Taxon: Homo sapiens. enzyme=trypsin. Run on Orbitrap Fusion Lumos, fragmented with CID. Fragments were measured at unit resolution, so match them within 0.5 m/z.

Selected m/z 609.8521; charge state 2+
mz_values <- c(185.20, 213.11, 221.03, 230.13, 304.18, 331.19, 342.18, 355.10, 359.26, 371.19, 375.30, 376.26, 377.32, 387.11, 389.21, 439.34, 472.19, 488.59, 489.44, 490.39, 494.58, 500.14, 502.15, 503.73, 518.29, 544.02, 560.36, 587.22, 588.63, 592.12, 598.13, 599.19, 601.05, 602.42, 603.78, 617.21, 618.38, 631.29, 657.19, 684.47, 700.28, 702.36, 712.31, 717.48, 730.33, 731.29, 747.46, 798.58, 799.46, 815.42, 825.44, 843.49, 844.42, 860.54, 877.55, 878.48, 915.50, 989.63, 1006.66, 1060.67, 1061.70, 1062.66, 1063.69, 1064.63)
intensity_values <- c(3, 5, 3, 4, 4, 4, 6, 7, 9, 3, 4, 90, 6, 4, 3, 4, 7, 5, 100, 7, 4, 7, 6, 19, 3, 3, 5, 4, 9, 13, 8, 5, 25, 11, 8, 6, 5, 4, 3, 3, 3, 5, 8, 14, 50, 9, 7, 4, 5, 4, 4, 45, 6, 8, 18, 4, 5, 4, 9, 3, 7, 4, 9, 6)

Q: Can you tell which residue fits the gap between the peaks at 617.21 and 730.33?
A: The residue mass of leucine or isoleucine (L/I) is 113.08, which matches the gap of 113.12.

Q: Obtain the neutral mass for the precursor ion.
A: Result 1217.690 Da; calc: (m/z − 1.00728) × 2.

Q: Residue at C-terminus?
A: K = lysine.

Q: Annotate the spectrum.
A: 376.26 [y1 +K[TMT6plex]] | 489.44 [y2 +I] | 602.42 [y3 +I] | 717.48 [y4 +D] | 877.55 [y5 +C[Carbamidomethyl]] | 439.34 [y5^2] | 1006.66 [y6 +E] | 503.73 [y6^2] | 560.36 [y7^2 +L] | 213.11 [b2 +VL] | 342.18 [b3 +E] | 617.21 [b5 +C[Carbamidomethyl]D] | 730.33 [b6 +I] | 843.49 [b7 +I] | 860.54 [y5-17] | 989.63 [y6-17] | 712.31 [b6-18] | 825.44 [b7-18] | 185.20 [a2] | 702.36 [a6] | 815.42 [a7] | 359.26 [y1-17 or y4^2] | 601.05 [p-18^2] | 377.32 [y1 isotope] | 490.39 [y2 isotope] | 731.29 [b6 isotope] | 844.42 [b7 isotope] | 878.48 [y5 isotope]

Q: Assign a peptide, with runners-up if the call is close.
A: VLEC[Carbamidomethyl]DIIK[TMT6plex] (high)

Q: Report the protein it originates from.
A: RNA-binding protein 4B (RBM4B, Q9BQ04), residues 28 to 35 (shared; other genes: 1).

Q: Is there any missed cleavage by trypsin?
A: Missed cleavages: none.